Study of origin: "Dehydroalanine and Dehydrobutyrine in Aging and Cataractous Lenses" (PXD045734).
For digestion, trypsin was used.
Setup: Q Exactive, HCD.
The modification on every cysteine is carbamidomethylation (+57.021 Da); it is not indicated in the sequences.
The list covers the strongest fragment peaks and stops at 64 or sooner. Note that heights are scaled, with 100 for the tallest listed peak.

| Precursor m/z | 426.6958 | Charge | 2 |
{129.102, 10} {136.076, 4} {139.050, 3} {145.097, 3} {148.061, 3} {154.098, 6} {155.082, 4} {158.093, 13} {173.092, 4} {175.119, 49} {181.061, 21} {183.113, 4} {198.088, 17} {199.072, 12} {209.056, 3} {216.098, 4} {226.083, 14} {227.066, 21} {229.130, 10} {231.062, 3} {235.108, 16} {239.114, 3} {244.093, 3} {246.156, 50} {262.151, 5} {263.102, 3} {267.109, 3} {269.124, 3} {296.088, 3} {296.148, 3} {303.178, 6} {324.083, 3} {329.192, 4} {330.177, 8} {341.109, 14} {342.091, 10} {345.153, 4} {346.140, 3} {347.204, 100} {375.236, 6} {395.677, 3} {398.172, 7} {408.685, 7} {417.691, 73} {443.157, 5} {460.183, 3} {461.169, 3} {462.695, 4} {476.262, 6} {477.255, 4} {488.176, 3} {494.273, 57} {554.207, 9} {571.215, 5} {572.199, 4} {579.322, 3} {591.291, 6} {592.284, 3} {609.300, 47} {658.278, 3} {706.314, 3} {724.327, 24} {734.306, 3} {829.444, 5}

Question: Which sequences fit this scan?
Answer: QDDFTAR
Posterior probability: 99%
Close rivals: none

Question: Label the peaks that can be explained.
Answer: 175.119 -> y1; 246.156 -> y2; 347.204 -> y3; 494.273 -> y4; 609.300 -> y5; 724.327 -> y6; 244.093 -> b2; 158.093 -> y1-NH3; 229.130 -> y2-NH3; 329.192 -> y3-H2O; 330.177 -> y3-NH3; 476.262 -> y4-H2O; 591.291 -> y5-H2O; 296.148 -> y5-H2O^2; 706.314 -> y6-H2O; 226.083 -> b2-H2O; 227.066 -> b2-NH3; 341.109 -> b3-H2O; 342.091 -> b3-NH3; 488.176 -> b4-H2O; 216.098 -> a2; 417.691 -> precursor-H2O^2; 145.097 -> internal TA-CO; 155.082 -> internal TA-H2O; 173.092 -> internal TA; 231.062 -> internal DD; 235.108 -> internal DF-CO; 263.102 -> internal DF

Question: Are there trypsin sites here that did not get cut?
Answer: Missed cleavages: none.

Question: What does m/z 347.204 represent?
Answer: The ion observed at m/z 347.204 is y3. It represents the last 3 residues (TAR), charge 1+.